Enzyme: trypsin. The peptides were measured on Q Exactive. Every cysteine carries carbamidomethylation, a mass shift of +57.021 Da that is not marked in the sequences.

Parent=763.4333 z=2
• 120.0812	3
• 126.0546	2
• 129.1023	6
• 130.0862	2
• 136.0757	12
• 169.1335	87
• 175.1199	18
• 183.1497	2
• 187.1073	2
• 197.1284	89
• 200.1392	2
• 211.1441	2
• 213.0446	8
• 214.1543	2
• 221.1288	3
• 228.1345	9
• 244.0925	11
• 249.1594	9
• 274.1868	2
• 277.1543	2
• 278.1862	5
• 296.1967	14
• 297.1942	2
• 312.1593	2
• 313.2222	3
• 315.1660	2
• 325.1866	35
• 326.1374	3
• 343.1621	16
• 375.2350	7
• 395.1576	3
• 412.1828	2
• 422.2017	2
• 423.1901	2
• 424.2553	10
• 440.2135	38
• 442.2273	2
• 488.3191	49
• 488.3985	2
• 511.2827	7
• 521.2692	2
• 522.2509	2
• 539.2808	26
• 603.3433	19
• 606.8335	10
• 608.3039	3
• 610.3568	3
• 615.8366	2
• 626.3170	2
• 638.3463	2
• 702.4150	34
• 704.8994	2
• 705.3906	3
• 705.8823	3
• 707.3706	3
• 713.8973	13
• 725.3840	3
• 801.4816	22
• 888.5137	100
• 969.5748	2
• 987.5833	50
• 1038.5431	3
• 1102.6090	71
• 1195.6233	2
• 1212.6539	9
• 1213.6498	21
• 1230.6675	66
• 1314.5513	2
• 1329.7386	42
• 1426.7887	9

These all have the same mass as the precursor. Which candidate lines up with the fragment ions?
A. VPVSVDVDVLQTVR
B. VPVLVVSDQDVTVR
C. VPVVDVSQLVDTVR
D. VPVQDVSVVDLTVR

D.

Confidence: confident, 99%
Peak identities:
888.5137	y_8+
197.1284	b_2+
169.1335	a_2+
1102.6090	y_10+
1230.6675	y_11+
987.5833	y_9+
488.3191	y_4+
1329.7386	y_12+
440.2135	PVQD internal
325.1866	PVQ internal
702.4150	y_6+
539.2808	b_5+
801.4816	y_7+
1213.6498	y_11-NH3+
603.3433	y_5+
175.1199	y_1+
343.1621	VQD internal
296.1967	b_3+
713.8973	y_13++
244.0925	QD internal
606.8335	y_11-H2O++
424.2553	b_4+
1212.6539	y_11-H2O+
1426.7887	y_13+
228.1345	VQ internal
375.2350	y_3+
278.1862	b_3-H2O+
610.3568	a_6+
707.3706	b_7-H2O+
705.3906	y_13-NH3++
1038.5431	b_10+
725.3840	b_7+
626.3170	PVQDVS internal
274.1868	y_2+
638.3463	b_6+
522.2509	b_5-NH3+
442.2273	VQDV internal
615.8366	y_11++
704.8994	y_13-H2O++
969.5748	y_9-H2O+
521.2692	b_5-H2O+
200.1392	VQ-CO internal
187.1073	VS internal